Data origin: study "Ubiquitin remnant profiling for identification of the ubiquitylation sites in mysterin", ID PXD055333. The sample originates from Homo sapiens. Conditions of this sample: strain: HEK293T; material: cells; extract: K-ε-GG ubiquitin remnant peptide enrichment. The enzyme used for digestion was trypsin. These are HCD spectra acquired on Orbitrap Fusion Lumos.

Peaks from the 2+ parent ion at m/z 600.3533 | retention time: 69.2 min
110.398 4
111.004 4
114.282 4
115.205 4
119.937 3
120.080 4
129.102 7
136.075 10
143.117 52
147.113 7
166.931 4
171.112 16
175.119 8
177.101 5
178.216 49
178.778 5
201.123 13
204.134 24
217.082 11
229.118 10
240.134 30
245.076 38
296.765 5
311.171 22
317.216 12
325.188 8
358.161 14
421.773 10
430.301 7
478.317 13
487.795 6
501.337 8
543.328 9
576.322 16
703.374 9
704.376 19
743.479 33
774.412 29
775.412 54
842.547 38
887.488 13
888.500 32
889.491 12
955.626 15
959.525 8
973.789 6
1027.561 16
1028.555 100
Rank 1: DEIVK[+114.0429]ALLGK (99%)
Modifications: a diglycine remnant of ubiquitin on K5; Elemental formula: C53H94N14O17; Calculated mass: 1198.6921 Da; Precursor error: -0.1 ppm; Cleavages seen: 8 of 9; Taxon: Homo sapiens; Residues the ladder does not order: D1-E2
What each peak is: 129.10: y1-H2O | 147.11: y1 | 204.13: y2 | 217.08: a2 | 245.08: b2 | 317.22: y3 | 358.16: b3 | 421.77: y7 2+ | 430.30: y4 | 478.32: y8 2+ | 501.34: y5 | 743.48: y6 | 842.55: y7 | 955.63: y8